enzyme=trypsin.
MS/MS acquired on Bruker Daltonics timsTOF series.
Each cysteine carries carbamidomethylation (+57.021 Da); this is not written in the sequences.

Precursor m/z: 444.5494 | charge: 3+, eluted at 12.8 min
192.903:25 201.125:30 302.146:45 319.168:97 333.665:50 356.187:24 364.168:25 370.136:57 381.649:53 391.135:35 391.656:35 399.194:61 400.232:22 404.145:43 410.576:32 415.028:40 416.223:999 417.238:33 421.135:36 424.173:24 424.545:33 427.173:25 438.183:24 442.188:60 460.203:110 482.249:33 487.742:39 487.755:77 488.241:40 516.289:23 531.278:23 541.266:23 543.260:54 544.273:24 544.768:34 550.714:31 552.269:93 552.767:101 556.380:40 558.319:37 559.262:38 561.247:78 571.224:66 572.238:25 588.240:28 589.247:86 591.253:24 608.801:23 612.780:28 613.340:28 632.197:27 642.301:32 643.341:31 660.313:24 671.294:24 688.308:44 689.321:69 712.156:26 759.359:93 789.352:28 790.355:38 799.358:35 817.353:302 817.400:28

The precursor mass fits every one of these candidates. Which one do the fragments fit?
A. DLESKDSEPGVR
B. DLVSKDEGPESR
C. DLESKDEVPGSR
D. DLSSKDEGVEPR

Selected: C, DLESKDEVPGSR. The b and y ion matches total 5 for A, 4 for B, 8 for C and 3 for D.

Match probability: 0.99
Annotation: a2 (201.125) | y3-NH3 (302.146) | y3 (319.168) | y4-NH3 (399.194) | y4 (416.223) | b4-H2O (427.173) | int. ESKD (460.203) | y9 2+ (487.755) | y10-H2O 2+ (543.260) | y10 2+ (552.269) | y10 2+ 13C (552.767) | y11 2+ (608.801) | a6 (660.313) | b6-NH3 (671.294) | b6 (688.308) | y7 (759.359) | b7-H2O (799.358) | b7 (817.353)